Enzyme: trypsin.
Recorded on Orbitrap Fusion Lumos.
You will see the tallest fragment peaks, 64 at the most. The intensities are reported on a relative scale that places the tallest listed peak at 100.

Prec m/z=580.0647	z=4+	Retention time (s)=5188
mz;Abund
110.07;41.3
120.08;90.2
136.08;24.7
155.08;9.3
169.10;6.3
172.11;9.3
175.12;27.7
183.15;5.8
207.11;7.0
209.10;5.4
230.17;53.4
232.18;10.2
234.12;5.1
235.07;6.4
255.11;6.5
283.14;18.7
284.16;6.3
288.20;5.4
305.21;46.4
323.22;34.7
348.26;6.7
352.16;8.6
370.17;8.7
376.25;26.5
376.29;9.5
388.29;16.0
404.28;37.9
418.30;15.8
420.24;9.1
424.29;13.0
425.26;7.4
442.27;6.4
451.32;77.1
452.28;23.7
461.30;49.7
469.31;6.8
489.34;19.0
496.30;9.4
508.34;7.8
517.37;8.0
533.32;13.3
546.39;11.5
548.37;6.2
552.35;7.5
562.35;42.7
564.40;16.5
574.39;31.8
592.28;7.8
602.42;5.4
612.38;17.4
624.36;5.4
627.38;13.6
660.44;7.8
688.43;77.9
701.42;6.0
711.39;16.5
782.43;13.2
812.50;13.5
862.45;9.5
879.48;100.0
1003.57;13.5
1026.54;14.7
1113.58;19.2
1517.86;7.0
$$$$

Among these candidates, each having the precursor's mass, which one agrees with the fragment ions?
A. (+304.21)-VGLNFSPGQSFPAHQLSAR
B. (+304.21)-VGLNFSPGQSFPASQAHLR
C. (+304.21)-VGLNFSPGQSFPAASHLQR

Which one? B, (+304.21)-VGLNFSPGQSFPASQAHLR.

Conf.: confident, 99%
Interpreted peaks:
* 175.12 = y1
* 288.20 = y2
* 425.26 = y3
* 496.30 = y4
* 624.36 = y5
* 711.39 = y6
* 782.43 = y7
* 879.48 = y8
* 1026.54 = y9
* 1113.58 = y10
* 404.28 = b1
* 461.30 = b2
* 574.39 = b3
* 688.43 = b4
* 862.45 = y8-NH3
* 376.29 = a1
* 546.39 = a3
* 660.44 = a4
* 155.08 = int. PG
* 169.10 = int. PA
* 209.10 = int. AH
* 283.14 = int. PGQ
* 370.17 = int. SPGQ
* 592.28 = int. PASQAH
* 110.07 = imm H
* 120.08 = imm F
* 305.21 = cleaved tag